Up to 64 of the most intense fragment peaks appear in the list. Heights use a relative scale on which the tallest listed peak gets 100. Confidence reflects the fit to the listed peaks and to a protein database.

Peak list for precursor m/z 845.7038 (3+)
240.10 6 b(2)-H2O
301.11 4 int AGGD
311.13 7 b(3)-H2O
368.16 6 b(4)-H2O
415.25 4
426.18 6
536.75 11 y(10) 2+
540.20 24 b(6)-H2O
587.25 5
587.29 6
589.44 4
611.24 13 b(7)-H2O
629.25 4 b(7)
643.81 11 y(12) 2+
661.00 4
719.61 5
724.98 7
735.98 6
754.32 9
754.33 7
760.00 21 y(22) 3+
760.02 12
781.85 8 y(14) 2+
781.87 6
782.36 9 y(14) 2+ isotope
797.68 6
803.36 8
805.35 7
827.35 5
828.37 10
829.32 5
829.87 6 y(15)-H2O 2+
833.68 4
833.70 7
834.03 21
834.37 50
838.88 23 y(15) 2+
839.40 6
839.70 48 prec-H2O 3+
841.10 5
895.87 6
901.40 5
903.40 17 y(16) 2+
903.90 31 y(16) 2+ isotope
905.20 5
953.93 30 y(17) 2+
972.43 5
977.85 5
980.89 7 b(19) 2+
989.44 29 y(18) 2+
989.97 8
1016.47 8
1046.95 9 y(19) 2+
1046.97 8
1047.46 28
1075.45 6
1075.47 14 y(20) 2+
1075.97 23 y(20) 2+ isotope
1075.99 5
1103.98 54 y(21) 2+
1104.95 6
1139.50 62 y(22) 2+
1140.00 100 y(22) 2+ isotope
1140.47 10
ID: EQAGGDATENFEDVGHSTDARELS (almost certain)
Theoretical neutral mass: 2534.0793 Da | Explained intensity: 64% | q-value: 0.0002

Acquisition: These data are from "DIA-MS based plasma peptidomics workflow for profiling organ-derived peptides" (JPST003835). This sample is of Mus musculus origin. Sample conditions: material: liver; extract: endogenous peptide extract. No protease was used to prepare these peptides. Data were collected on timsTOF HT.